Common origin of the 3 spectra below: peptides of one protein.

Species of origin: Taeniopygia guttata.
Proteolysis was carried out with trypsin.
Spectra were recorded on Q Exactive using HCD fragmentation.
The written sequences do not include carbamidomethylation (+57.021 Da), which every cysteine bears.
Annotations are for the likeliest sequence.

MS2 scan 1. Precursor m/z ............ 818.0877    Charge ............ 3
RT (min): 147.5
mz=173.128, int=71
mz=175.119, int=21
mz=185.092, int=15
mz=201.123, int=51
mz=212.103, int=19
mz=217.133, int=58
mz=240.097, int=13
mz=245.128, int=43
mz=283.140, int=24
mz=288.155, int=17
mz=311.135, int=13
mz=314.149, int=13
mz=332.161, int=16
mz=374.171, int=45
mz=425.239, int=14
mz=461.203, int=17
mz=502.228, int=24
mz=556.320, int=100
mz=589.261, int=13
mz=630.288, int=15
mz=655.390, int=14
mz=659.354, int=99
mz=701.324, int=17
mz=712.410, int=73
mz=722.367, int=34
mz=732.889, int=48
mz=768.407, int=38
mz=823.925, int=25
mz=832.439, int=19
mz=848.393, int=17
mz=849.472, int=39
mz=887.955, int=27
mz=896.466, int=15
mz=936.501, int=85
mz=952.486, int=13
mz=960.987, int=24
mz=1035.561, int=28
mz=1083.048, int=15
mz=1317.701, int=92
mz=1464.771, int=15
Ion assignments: y1 (175.12), y5 (556.32), y6 (655.39), y7 (712.41), y8 (849.47), y8++ (425.24), y9 (936.50), y10 (1035.56), y13 (1317.70), y13++ (659.35), y14 (1464.77), y14++ (732.89), y15++ (768.41), y16++ (832.44), y17++ (896.47), y18++ (960.99), y20++ (1083.05), y20+++ (722.37), b2 (201.12), b3 (288.16), y16-NH3++ (823.93), y17-NH3++ (887.96), a2 (173.13), internal-SP (185.09), internal-PN (212.10), internal-PF-CO (217.13), internal-PF (245.13), internal-PNA (283.14), internal-SPF-H2O (314.15), internal-SPF (332.16), internal-PFE (374.17), internal-SPFE (461.20), internal-PFEQ (502.23), internal-PFEQQ (630.29), internal-PFEQQA (701.32)
Peptide call: SLSPFEQQAFPNAVSHGVPNVAR, firm, 99%

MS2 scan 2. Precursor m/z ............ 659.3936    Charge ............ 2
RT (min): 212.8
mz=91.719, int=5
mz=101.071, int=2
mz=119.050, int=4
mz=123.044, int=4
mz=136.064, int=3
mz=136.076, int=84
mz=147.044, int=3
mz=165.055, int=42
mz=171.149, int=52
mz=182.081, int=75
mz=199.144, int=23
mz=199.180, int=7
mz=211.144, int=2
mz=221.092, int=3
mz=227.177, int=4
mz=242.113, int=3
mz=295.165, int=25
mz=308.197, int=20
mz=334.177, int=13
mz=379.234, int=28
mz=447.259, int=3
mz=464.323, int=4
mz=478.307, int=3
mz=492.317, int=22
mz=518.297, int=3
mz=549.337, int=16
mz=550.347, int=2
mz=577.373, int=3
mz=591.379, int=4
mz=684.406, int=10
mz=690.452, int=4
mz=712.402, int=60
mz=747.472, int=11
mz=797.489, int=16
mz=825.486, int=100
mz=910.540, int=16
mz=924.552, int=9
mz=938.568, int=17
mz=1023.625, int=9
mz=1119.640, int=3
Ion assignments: y1 (182.08), y2 (295.17), y10 (1119.64), b2 (199.14), b6 (577.37), b7 (690.45), b8 (747.47), b9 (910.54), b10 (1023.63), a2 (171.15), internal-LI-CO (199.18), internal-PL (211.14), internal-GY (221.09), internal-LI (227.18), internal-PPL (308.20), internal-LGY (334.18), internal-PPLA (379.23), internal-LGYL (447.26), internal-PPLAL (492.32), internal-PPLALG (549.34), imm(Y) (136.08)
Peptide call: VVPPLALGYLIY, firm, 99%

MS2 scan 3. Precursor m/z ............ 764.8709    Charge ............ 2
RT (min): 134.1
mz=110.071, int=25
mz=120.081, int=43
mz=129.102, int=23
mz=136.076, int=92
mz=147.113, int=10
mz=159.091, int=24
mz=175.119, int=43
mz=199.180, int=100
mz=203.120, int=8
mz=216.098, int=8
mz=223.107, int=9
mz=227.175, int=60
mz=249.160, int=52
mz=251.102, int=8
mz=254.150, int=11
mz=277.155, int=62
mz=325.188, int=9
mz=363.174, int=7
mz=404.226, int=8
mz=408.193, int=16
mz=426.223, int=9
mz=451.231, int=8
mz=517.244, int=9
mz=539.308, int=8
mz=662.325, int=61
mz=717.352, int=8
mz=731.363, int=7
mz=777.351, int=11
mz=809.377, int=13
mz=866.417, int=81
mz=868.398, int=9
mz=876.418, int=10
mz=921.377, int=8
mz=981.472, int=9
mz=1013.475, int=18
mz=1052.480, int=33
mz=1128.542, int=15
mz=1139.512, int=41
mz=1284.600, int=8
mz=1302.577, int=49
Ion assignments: y1 (175.12), y3 (451.23), y6 (809.38), y8 (1052.48), y9 (1139.51), y10 (1302.58), b2 (227.18), a2 (199.18), internal-YS-CO (223.11), internal-IY-CO (249.16), internal-YS (251.10), internal-IY (277.16), imm(F) (120.08), imm(Y) (136.08), imm(W) (159.09)
Peptide call: LIYSWGTQEFER, firm, 99%

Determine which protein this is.
Cytochrome b-c1 complex subunit 8 (LOC100231893, H0YPJ5).

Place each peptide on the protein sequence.
SLSPFEQQAFPNAVSHGVPNVAR (18-40), VVPPLALGYLIY (49-60), LIYSWGTQEFER (58-69).

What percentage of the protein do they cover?
The protein has 82 residues and they cover 44 of them (54%).